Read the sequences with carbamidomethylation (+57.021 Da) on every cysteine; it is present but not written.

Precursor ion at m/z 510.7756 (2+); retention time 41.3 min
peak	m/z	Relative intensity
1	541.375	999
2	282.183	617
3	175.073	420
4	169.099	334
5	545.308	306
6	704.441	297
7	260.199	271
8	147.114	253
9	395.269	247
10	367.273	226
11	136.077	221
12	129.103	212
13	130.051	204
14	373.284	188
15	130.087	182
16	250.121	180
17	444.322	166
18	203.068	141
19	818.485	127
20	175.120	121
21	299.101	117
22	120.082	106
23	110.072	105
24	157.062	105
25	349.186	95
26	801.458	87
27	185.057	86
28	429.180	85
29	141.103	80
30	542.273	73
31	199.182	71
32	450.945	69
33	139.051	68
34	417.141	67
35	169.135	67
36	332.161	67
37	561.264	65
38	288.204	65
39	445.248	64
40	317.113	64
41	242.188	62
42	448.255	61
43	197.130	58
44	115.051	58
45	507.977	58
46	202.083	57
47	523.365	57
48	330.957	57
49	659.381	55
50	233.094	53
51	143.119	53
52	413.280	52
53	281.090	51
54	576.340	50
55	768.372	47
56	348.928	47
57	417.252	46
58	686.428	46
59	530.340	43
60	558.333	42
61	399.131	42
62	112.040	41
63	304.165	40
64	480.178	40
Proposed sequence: N(deam)SNYPALLK
Probability correct: 0.98
Close rivals: n/a
Modifications: deamidation on N1
Precursor error: +7.7 ppm
Explained intensity: 63%
Bonds covered: 7 of 8
From protein: Voltage-dependent calcium channel gamma-5 subunit (CACNG5, Q9UF02)
Position in protein: 255-263
Taxon: Homo sapiens
Fragment matches:
y1-H2O 129.103
y1-NH3 130.087
Imm-Y 136.077
PA-CO internal 141.103
y1 147.114
PA internal 169.099
a2 175.073
b2-H2O 185.057
SN internal 202.083
b2 203.068
y2-H2O 242.188
y2 260.199
PAL internal 282.183
b3-H2O 299.101
b3 317.113
YPA internal 332.161
y3 373.284
PALL internal 395.269
y4 444.322
YPAL internal 445.248
b4 480.178
y5 541.375
y6 704.441
y7-NH3 801.458
y7 818.485

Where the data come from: The biological source of the sample is Homo sapiens. Precursors were fragmented using HCD.